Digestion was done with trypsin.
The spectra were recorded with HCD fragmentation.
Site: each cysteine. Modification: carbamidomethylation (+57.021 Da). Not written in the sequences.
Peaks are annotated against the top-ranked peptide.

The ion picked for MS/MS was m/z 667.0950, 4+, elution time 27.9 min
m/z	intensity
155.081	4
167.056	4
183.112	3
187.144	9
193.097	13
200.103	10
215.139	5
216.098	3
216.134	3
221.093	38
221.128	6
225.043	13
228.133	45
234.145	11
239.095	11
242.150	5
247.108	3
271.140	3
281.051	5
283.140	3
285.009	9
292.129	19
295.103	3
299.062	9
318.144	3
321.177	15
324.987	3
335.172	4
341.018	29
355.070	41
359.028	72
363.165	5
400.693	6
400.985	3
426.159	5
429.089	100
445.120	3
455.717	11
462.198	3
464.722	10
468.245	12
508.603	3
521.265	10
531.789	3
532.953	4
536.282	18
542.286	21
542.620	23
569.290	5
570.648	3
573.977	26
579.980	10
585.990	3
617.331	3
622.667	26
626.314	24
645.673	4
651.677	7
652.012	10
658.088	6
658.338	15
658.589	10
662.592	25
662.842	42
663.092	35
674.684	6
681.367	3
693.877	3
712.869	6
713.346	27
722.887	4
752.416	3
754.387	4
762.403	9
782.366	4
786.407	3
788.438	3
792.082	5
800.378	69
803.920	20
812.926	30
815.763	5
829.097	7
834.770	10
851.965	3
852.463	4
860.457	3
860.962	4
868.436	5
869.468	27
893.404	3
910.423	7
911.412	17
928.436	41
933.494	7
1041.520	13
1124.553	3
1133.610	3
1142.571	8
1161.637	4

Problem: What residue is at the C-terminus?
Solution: Lysine (K).

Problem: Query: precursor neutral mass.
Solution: The expression (m/z − 1.00728) × 4 evaluates to 2664.351 Da.

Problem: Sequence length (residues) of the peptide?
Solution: It has 26 residues.

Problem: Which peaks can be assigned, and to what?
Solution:
- 234.145: y2
- 321.177: y3
- 468.245: y4
- 569.290: y5
- 626.314: y6
- 713.346: y7
- 800.378: y8
- 400.693: y8^2
- 928.436: y9
- 464.722: y9^2
- 1041.520: y10
- 521.265: y10^2
- 1142.571: y11
- 652.012: y19^3
- 792.082: y23^3
- 815.763: y24^3
- 834.770: y25^3
- 221.093: b2
- 292.129: b3
- 363.165: b4
- 868.436: b8
- 712.869: b14^2
- 762.403: b15^2
- 508.603: b15^3
- 812.926: b16^2
- 542.286: b16^3
- 869.468: b17^2
- 579.980: b17^3
- 933.494: b18^2
- 622.667: b18^3
- 651.677: b19^3
- 216.134: y2-H2O
- 782.366: y8-H2O
- 910.423: y9-H2O
- 911.412: y9-NH3
- 455.717: y9-H2O^2
- 1124.553: y11-H2O
- 803.920: b16-H2O^2
- 860.457: b17-H2O^2
- 860.962: b17-NH3^2
- 193.097: a2
- 335.172: a4
- 662.592: parent-H2O^4
- 662.842: parent-NH3^4
- 187.144: internal TI-CO
- 200.103: internal AQ
- 215.139: internal TI
- 216.098: internal QS
- 228.133: internal QV
- 242.150: internal IQ
- 271.140: internal AAQ
- 542.620: b16^3 iso1
- 663.092: parent-NH3^4 iso1

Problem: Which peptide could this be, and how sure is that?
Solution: YGAATFTRTGKAAQVTIQSSGTFSSK (99%)

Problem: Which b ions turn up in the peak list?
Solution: b2, b3, b4, b8, b14, b15, b16, b17, b18 and b19.

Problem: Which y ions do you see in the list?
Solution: y2, y3, y4, y5, y6, y7, y8, y9, y10, y11, y19, y23, y24 and y25.